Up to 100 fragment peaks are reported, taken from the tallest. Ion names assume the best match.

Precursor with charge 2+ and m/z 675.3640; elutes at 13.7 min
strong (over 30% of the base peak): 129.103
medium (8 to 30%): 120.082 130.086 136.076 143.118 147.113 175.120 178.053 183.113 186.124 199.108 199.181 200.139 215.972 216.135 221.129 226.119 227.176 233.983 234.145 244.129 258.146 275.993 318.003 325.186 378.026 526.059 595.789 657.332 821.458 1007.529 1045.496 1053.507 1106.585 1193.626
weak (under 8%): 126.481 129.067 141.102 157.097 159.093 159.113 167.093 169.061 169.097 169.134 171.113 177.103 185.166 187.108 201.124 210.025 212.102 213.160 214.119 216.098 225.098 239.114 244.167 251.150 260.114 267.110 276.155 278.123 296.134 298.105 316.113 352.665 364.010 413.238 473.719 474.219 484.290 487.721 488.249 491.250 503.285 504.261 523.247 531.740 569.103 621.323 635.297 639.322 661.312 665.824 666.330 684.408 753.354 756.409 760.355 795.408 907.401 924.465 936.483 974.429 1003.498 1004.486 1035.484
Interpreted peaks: 147.113 y1 +K, 234.145 y2 +S, 484.290 y4 +HL, 684.408 y6 +SL, 821.458 y7 +H, 936.483 y8 +D, 1007.529 y9 +A, 504.261 y9^2, 1106.585 y10 +V, 1193.626 y11 +S, 157.097 b1 +[Carbamidomethyl]-V, 244.129 b2 +S, 666.330 b6, 753.354 b7 +S, 1003.498 b9 +LH, 130.086 y1-NH3, 226.119 b2-H2O, 325.186 b3-H2O, 129.103 a1, 216.135 a2, 258.146 int SVA
Candidate: [Carbamidomethyl]-VSVADHSLHLSK
Estimated confidence: 0.90
Bond coverage: 11 of 11
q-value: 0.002
Protein match: Peroxiredoxin-4 (PRDX4, Q13162)
Species: Homo sapiens
Observed mass: 1348.713 Da
Stretches of unproven order: none

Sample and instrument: The sample derives from Homo sapiens. Conditions of this sample: strain: MHCC97H; material: cells; genotype: overexpression of Myc-tagged TNFAIP1; treatment: anti-Myc co-immunoprecipitation; extract: anti-Myc pull-down, in-gel tryptic digest. The digestion used trypsin. Setup: Q Exactive HF-X, HCD.